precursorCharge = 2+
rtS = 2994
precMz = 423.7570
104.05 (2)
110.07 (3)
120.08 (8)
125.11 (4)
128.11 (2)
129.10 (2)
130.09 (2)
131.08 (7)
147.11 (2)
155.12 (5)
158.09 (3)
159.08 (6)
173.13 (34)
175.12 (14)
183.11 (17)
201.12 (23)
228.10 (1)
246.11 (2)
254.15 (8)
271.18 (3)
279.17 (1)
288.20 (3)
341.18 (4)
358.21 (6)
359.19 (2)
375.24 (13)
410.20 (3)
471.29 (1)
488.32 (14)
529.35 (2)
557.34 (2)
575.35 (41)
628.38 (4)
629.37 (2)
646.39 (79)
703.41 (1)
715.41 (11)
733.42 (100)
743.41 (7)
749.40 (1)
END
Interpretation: LSASLSLR
Estimated probability: 0.99
Chemical formula: C36H67N11O12
Mass error: +2.8 ppm
Backbone bonds with an ion: 7 of 7
Protein: Eukaryotic translation initiation factor 4 gamma 3 isoform X1 (eif4g3a, A0A8M3BDQ6)
Taxon: Danio rerio
Observed mass: 845.499 Da
Order taken from the database: none
Marked peaks:
131.08,internal SA-CO
158.09,y1-NH3
159.08,internal SA
173.13,a2
175.12,y1
183.11,b2-H2O
201.12,b2
228.10,internal SAS-H2O
246.11,internal SAS
254.15,b3-H2O
271.18,y2-NH3
279.17,y5-H2O 2+
288.20,y2
341.18,b4-H2O
358.21,y3-NH3
359.19,b4
375.24,y3
471.29,y4-NH3
488.32,y4
557.34,y5-H2O
575.35,y5
628.38,y6-H2O
629.37,y6-NH3
646.39,y6
715.41,y7-H2O
733.42,y7

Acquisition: Sample origin: Danio rerio. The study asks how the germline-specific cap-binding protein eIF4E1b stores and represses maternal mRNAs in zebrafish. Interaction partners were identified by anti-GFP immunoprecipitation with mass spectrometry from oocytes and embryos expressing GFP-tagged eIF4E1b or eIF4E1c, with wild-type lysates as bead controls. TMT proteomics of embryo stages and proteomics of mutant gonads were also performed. Enzyme used for proteolysis: trypsin. Peptides were fragmented with HCD.